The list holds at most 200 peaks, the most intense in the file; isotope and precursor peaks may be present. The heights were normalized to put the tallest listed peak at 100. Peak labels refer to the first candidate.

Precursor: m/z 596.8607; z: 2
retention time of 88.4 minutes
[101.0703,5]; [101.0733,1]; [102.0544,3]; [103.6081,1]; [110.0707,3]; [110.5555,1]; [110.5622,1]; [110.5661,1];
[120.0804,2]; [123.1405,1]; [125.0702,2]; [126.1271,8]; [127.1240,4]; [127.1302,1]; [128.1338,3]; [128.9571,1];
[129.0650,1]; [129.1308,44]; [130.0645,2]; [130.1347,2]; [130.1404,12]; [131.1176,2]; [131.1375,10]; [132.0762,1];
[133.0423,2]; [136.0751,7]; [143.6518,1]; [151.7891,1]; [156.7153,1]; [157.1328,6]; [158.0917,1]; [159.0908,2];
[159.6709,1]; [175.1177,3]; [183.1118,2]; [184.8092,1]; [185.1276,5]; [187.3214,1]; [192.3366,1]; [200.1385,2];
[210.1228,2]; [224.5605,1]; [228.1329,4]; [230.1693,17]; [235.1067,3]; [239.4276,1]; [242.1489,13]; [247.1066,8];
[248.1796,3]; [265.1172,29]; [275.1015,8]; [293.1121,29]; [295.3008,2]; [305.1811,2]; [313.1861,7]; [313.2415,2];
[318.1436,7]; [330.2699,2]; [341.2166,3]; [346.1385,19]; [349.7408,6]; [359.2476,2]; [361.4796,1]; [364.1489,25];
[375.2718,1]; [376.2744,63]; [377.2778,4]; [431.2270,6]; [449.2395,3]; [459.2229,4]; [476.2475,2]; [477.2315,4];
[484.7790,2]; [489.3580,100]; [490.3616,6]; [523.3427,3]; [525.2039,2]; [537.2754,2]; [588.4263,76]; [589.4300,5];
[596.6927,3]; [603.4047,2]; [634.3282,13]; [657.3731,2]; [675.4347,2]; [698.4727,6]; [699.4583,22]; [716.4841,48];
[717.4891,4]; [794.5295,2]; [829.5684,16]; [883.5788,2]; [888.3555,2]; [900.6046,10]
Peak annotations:
101.0703 → Q immonium
102.0544 → a1
126.1271 → tag reporter
127.1240 → tag reporter
127.1302 → tag reporter
128.1338 → tag reporter
129.1308 → tag reporter
130.1347 → tag reporter
130.1404 → tag reporter
131.1375 → tag reporter
136.0751 → Y immonium
157.1328 → int(AL-CO)
185.1276 → int(AL)
200.1385 → int(QV-CO)
228.1329 → int(QV)
230.1693 → tag ion
235.1067 → int(YA)
242.1489 → int(LQ)
265.1172 → a2
275.1015 → b2-H2O
293.1121 → b2
313.1861 → int(ALQ)
341.2166 → int(LQV)
346.1385 → b3-H2O
359.2476 → y1-NH3
364.1489 → b3
376.2744 → y1
377.2778 → y1 M+1
449.2395 → a4
459.2229 → b4-H2O
476.2475 → int(YALQ)
477.2315 → b4
489.3580 → y2
490.3616 → y2 M+1
588.4263 → y3
589.4300 → y3 M+1
698.4727 → y4-H2O
699.4583 → y4-NH3
716.4841 → y4
717.4891 → y4 M+1
829.5684 → y5
883.5788 → y6-NH3
900.6046 → y6
Match: EYALQVLK[+229.1629] (0.99)
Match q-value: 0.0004
Protein match: Serine hydroxymethyltransferase (SHMT2, A0ABI7YGU1)
Protein's organism: Felis catus
Neutral mass: 1191.707 Da
Residues whose order the peaks leave open: E1-Y2

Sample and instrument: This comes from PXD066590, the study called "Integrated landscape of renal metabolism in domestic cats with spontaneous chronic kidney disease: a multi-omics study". The origin of the sample is Felis catus. The sample: material: kidney cortex. The protein sample was treated with trypsin for digestion. What were the spectra measured on? Orbitrap Fusion Lumos.